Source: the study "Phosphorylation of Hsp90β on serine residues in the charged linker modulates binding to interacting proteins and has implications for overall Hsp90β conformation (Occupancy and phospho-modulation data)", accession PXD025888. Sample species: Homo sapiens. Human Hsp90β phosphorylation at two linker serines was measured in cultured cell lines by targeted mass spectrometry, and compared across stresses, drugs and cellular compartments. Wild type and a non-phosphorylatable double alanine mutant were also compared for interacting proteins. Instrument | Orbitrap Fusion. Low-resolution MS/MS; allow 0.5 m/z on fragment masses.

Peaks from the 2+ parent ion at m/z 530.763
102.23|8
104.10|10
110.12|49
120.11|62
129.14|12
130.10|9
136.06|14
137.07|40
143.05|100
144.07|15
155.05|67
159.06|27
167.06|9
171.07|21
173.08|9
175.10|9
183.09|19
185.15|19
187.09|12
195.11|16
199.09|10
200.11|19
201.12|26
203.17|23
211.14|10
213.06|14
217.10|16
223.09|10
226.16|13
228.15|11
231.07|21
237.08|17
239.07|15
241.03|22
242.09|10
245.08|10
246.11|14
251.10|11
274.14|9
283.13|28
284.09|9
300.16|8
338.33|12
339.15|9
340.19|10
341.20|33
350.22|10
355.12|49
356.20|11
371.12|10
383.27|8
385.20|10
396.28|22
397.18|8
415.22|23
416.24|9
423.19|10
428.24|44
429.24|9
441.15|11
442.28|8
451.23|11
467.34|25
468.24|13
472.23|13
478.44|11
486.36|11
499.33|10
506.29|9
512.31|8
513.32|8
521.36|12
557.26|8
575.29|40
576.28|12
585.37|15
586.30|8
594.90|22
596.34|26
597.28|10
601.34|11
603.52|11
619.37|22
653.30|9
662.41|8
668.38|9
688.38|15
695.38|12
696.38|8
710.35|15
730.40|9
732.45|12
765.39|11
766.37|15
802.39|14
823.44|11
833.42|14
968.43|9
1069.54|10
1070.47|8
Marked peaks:
155.05  y1+
341.20  y2+
428.24  y3+
575.29  y4+
688.38  y5+
802.39  y6+
137.07  y1-H2O+
241.03  b2-H2O+
355.12  b3-H2O+
231.07  a2+
120.11  Imm-F
159.06  Imm-W
429.24  y3+ isotope
576.28  y4+ isotope
Sequence: EENLFSWK(+8) - 99%
PTMs: a heavy SILAC label on K8; Formula: C43[13C]6H69N9[15N]2O15; Calculated mass: 1059.5117 Da; Matched intensity: 27%; Cleavages seen: 6 of 7; Protein: Coilin (COIL, P38432); Residues: 398-405; Measured neutral mass: 1059.511 Da